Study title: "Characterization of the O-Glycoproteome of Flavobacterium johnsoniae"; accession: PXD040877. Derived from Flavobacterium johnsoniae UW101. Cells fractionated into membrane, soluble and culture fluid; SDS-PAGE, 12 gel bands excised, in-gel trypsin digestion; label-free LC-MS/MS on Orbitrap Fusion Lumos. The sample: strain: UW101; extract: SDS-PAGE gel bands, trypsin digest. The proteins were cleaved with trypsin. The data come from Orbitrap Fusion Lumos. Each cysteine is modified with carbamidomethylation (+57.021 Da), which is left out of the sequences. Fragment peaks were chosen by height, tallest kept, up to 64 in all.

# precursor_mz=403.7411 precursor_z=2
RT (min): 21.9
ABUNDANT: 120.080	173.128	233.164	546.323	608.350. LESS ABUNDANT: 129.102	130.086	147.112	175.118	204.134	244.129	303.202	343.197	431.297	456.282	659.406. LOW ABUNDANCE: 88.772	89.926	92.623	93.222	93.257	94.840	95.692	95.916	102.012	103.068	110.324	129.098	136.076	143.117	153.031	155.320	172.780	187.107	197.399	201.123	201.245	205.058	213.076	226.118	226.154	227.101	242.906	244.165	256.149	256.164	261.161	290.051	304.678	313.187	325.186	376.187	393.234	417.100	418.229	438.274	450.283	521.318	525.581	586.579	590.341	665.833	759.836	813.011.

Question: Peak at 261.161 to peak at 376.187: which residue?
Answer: Gap of 115.026 observed, consistent with residue mass 115.027 for aspartate (D).

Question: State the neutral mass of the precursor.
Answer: 805.468 Da, which is the difference m/z − 1.00728 multiplied by 2.

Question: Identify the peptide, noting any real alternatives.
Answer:
* FIDKVGK - secure

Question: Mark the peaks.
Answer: [(120.080, "imm(F)"), (129.102, "y_1-H2O"), (130.086, "y_1-NH3"), (147.112, "y_1"), (187.107, "y_2-NH3"), (204.134, "y_2"), (233.164, "a_2"), (244.129, "b_4-NH3++"), (261.161, "b_2"), (303.202, "y_3"), (343.197, "int DKV"), (376.187, "b_3"), (431.297, "y_4"), (456.282, "int IDKV"), (546.323, "y_5"), (659.406, "y_6")]

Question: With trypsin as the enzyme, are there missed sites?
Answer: 1 missed, following K4.

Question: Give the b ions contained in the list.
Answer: b2 and b3.

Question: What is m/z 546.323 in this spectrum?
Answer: m/z 546.323 represents y_5, namely the last 5 residues (DKVGK), charge 1+.

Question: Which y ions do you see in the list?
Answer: y1, y2, y3, y4, y5 and y6.